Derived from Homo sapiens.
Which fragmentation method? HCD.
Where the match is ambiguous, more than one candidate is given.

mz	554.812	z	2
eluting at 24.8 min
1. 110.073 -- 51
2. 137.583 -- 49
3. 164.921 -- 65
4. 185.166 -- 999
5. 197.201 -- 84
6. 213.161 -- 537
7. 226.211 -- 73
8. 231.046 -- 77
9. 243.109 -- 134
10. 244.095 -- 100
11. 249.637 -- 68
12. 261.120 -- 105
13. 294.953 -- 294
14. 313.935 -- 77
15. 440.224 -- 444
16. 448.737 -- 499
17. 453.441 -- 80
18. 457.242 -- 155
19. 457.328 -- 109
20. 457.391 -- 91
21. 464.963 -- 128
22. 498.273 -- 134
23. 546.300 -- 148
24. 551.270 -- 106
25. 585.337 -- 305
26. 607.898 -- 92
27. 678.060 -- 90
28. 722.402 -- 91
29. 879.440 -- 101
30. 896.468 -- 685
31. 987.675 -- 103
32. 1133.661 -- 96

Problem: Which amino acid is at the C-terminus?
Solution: Asparagine, symbol N.

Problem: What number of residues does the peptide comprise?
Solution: Residues: 10.

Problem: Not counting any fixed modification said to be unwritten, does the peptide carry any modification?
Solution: No modification to report.

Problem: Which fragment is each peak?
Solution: 110.073 = imm. H; 185.166 = a2; 213.161 = b2; 243.109 = y2-H2O; 244.095 = y2-NH3; 261.120 = y2; 440.224 = y8-NH3 2+; 448.737 = y8 2+; 457.242 = y4; 498.273 = y9 2+; 546.300 = precursor-NH3 2+; 585.337 = y5; 722.402 = y6; 879.440 = y8-NH3; 896.468 = y8

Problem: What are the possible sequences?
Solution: LVSSHKPVQN
P(correct): 99%

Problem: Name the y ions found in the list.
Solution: y2, y4, y5, y6, y8 and y9.

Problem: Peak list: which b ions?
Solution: b2.

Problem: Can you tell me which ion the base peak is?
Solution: At m/z 185.166 the ion is a2, which denotes the first 2 residues (LV), charge 1+, minus CO.